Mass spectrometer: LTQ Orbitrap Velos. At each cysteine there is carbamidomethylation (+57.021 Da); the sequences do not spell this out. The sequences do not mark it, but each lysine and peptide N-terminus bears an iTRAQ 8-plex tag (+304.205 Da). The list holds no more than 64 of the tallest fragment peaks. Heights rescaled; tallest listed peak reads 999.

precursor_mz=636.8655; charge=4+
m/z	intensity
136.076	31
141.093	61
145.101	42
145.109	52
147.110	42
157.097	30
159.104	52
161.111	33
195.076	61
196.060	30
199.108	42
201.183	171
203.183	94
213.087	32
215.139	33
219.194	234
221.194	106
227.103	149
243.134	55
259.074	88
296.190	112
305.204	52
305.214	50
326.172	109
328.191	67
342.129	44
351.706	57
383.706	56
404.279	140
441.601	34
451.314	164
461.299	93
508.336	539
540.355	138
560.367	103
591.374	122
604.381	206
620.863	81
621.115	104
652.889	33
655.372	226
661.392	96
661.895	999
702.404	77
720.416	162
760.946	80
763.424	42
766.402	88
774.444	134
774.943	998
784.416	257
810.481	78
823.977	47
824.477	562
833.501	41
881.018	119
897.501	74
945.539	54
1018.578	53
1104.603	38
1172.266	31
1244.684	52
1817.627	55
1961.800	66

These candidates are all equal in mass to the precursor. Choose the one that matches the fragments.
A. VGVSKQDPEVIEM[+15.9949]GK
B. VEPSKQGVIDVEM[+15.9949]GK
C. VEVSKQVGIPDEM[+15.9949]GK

A, which is VGVSKQDPEVIEM[+15.9949]GK. Number of matched b and y ions: 16 for A, 8 for B and 8 for C.

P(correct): 0.99
Annotated peaks:
internal GV	157.10
internal PE-CO	199.11
internal DP	213.09
internal IE-CO	215.14
internal PE	227.10
internal IE	243.13
y3-CH4SO++	296.19
cleaved tag	305.21
internal PEV	326.17
y3++	328.19
internal DPE	342.13
y4-H2O++	383.71
b1	404.28
y1	451.31
b2	461.30
y2	508.34
b5++	540.36
b3	560.37
y3-CH4SO	591.37
b6++	604.38
p-CH4SO++++	620.86
p-CH4SO++++ M+1	621.12
b7-H2O++	652.89
y3	655.37
b7++	661.90
y4-CH4SO	720.42
internal SKQD	763.42
y4-H2O	766.40
b9++	774.94
y4	784.42
b10++	824.48
y5-CH4SO	833.50
b11++	881.02
y5	897.50
b12++	945.54